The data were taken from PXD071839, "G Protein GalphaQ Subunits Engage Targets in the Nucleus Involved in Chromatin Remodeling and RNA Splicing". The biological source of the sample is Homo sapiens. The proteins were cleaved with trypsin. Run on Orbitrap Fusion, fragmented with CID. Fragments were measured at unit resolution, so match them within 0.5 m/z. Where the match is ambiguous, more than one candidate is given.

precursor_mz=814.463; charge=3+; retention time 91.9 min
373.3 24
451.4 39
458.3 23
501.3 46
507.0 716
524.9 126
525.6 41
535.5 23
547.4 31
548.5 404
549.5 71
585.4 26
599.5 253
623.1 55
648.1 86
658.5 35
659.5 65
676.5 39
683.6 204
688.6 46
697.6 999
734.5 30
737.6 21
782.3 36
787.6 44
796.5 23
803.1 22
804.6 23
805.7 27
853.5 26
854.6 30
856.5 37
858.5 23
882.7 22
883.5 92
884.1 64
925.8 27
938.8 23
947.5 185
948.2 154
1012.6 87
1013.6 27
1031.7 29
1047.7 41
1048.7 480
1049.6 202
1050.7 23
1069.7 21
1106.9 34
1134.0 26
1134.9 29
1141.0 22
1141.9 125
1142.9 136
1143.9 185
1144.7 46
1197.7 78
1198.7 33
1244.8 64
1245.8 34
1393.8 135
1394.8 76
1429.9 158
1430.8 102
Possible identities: {"[+304.2071]-K[+304.2071]C[+57.0215]N[+0.9840]GQPVPFQQPK[+304.2071]": 0.99}
Mods: a TMTpro tag on the N-terminus, a TMTpro tag on K1, carbamidomethylation on C2, deamidation on N3 and a TMTpro tag on K13 | Molecular formula: C91[13C]21H180N22[15N]6O29S | Monoisotopic mass: 2440.3718 Da | Share of listed intensity explained: 74% | Cleavages seen: 10 of 12 | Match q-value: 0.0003 | Protein's organism: Homo sapiens | Measured neutral mass: 2440.367 Da
Fragment annotation: y1 451.4, y2 548.5, y3 676.5, y4 804.6, y6 1048.7, y6(2+) 524.9, y8 1244.8, y8(2+) 623.1, y10 1429.9, b1 737.6, b3 1012.6, b3(2+) 507.0, b4 1069.7, b5 1197.7, b5(2+) 599.5, b6(2+) 648.1, b7 1393.8, b7(2+) 697.6, b10(2+) 883.5, b11(2+) 947.5, y3-18 658.5, y3-17 659.5, y4-17 787.6, y6-17 1031.7, y2 13C 549.5, b3 13C 1013.6, y6 13C 1049.6, b5 13C 1198.7, y8 13C 1245.8, b7 13C 1394.8, y10 13C 1430.8